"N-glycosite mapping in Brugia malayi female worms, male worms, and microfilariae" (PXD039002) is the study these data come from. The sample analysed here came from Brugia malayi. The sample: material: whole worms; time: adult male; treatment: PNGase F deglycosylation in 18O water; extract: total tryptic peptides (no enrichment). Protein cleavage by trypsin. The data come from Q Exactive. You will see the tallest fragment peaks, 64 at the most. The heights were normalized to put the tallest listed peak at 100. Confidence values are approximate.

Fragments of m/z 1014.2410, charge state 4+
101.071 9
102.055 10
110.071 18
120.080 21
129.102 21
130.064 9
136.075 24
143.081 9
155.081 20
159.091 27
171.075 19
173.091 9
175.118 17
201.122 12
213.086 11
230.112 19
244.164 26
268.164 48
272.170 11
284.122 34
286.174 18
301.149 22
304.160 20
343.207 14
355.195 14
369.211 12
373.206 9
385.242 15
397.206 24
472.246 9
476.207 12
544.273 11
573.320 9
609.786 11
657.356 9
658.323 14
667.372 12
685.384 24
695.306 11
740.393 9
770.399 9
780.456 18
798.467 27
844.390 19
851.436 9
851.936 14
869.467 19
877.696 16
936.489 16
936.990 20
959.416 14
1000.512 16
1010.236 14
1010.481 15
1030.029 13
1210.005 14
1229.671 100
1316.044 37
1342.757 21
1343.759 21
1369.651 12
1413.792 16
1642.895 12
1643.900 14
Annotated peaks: 175.118 = y1; 304.160 = y2; 476.207 = y4; 851.436 = y16++; 936.489 = y18++; 695.306 = b7; 609.786 = b12++; 101.071 = imm(Q); 102.055 = imm(E); 110.071 = imm(H); 136.075 = imm(Y); 159.091 = imm(W); 851.936 = y16++ 13C; 936.990 = y18++ 13C
Peptide: DQGGIHSPPESLVYDGENTWGIGANVVTTLINKDGDER
Confidence: 60%
Other contenders: another sequence or form - 40%